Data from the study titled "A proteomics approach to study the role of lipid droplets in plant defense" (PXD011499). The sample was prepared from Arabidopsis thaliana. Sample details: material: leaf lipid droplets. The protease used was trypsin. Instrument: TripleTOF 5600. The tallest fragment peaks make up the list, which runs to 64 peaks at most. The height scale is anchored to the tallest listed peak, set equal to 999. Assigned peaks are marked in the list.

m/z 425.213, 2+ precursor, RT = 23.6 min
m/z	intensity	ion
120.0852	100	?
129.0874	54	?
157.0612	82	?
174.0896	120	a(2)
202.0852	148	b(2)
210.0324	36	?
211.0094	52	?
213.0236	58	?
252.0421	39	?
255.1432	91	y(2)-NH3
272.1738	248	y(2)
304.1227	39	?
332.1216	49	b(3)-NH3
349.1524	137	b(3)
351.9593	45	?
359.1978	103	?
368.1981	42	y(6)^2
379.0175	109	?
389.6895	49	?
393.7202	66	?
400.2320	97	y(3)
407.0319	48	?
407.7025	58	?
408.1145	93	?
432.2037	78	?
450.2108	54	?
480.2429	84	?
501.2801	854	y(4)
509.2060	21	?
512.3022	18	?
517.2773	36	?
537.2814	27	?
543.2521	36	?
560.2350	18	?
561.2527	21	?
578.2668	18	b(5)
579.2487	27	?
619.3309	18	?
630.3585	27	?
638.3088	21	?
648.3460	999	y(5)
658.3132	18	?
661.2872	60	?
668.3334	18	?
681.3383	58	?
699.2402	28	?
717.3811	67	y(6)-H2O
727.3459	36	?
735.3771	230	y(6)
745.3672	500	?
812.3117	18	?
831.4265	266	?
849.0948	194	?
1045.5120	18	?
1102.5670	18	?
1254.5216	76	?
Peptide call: NSFTQPR, probability 98%
Modified residues: none | Chemical formula: C36H56N12O12 | Calculated mass: 848.4141 Da | Intensity explained: 52%